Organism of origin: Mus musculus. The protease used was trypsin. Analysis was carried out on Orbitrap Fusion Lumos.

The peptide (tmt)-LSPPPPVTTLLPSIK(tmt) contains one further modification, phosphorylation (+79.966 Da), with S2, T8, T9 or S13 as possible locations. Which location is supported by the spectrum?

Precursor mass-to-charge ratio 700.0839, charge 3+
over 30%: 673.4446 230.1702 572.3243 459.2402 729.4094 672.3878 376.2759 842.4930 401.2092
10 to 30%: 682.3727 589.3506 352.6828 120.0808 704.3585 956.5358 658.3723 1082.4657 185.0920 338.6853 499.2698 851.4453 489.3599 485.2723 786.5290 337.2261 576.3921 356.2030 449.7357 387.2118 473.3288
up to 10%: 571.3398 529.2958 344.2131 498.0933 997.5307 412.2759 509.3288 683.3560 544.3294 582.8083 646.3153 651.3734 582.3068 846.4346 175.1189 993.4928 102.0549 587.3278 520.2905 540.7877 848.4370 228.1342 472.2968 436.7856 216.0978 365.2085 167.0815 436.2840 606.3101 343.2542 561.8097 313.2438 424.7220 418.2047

The signal assigned to b4 at 704.3585 and b7 at 997.5307 is compatible with S2 and not with T8. b4 at 704.3585 and b7 at 997.5307: consistent with S2, not with T9. With the modification on S2 there is a fit to y4 at 673.4446, b4 at 704.3585 and y5 at 786.5290; with it on S13 there is not. The modified residue is S2: (tmt)-LS(ph)PPPPVTTLLPSIK(tmt).

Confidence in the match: 0.99
Peak assignments: y1 = 376.28; y2 = 489.36; y3 = 576.39; y4 = 673.44; y4^2 = 337.23; y5 = 786.53; b1 = 343.25; b4 = 704.36; b7 = 997.53; b2-H3PO4 = 412.28; b3-H3PO4 = 509.33; tag ion = 230.17